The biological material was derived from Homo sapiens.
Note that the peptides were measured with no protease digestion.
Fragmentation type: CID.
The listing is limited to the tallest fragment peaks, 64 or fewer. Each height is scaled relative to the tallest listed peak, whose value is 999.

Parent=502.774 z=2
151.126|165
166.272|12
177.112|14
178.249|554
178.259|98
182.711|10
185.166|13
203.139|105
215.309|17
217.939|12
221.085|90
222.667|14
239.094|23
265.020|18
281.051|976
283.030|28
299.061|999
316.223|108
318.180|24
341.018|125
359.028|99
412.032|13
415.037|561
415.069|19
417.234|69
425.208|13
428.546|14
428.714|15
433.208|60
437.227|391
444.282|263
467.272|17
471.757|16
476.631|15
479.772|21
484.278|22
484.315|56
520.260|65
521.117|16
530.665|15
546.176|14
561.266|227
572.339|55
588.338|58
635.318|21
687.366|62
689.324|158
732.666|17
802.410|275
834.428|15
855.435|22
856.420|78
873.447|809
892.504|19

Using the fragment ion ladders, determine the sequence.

Converting the precursor at m/z 502.774 (2+) to neutral mass gives 1003.533 Da.

Reading from the C-terminal end, the y series starts at water plus a proton (19.018):
y2 203.139: +184.121 = a gap that may be A + L/I (this step gives no order)
y3 316.223: +113.084 = L/I
y4 444.282: +128.059 = Q
y5 572.339: +128.057 = Q
y6 687.366: +115.027 = D
y7 834.428: +147.062 = F
The last y ion falls 170.11 short of MH+, which corresponds to a gap that may be A + V, or G + L/I (this step gives no order)

b ions, from the N-terminus, starting at a proton (1.007):
b? 318.180: +317.173 = a stretch of undetermined residues
b? 433.208: +115.028 = D
b? 561.266: +128.058 = Q
b? 689.324: +128.058 = Q
b? 802.410: +113.086 = L/I
b? 873.447: +71.037 = A
From the last b ion up to MH+ less water: 113.08 = L/I

Result: {170.11}FDQQLAL, incomplete where a mass is shown. Leu and Ile weigh the same, so both are written L.

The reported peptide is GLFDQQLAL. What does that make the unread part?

The gap of 170.11 is GL, calculated 170.106.
Whole peptide: calculated 1003.534 Da, measured 1003.533.

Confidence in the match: confident
Annotated peaks: 203.139 -> y_2 +AL | 316.223 -> y_3 +L | 444.282 -> y_4 +Q | 572.339 -> y_5 +Q | 687.366 -> y_6 +D | 834.428 -> y_7 +F | 318.180 -> b_3 +GLF | 433.208 -> b_4 +D | 561.266 -> b_5 +Q | 689.324 -> b_6 +Q | 802.410 -> b_7 +L | 873.447 -> b_8 +A | 855.435 -> b_8-H2O | 856.420 -> b_8-NH3